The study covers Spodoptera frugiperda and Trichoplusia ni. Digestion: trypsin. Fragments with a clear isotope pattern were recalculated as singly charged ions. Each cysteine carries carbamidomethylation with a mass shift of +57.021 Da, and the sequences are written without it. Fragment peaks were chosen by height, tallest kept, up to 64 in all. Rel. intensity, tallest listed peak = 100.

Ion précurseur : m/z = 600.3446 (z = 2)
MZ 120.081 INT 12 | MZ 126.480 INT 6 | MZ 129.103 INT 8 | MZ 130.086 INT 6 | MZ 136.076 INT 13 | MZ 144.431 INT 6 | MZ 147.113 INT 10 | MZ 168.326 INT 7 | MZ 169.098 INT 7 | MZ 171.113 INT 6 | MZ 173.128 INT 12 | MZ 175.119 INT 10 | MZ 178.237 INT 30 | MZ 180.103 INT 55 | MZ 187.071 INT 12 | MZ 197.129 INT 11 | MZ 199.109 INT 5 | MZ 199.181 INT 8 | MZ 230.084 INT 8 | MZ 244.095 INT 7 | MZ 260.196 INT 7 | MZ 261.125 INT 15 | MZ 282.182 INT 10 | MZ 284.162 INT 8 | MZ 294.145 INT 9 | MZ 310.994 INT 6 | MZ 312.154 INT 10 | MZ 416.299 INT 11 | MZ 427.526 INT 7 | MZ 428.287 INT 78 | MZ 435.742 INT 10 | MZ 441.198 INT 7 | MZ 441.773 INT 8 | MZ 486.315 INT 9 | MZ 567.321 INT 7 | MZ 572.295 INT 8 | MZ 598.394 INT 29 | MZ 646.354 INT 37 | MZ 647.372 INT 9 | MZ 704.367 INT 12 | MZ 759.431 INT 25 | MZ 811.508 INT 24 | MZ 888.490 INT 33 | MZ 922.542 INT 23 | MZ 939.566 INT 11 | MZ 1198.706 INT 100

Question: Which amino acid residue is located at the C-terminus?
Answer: K (lysine).

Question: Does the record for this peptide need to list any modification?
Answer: Yes, list oxidation on M2.

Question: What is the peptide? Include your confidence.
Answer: LM[+15.9949]QGGVGIPAIK
Confidence in the match: very high

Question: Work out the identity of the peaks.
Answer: 129.103 (y1-H2O); 130.086 (y1-NH3); 147.113 (y1); 197.129 (b2-CH4SO); 260.196 (y2); 261.125 (b2); 282.182 (int(IPA)); 428.287 (y4); 598.394 (y6); 811.508 (y9); 922.542 (y10-NH3); 939.566 (y10)

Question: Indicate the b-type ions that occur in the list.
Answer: b2.

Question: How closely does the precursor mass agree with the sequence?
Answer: The m/z calculates to 600.3445, so the error is +0.2 ppm.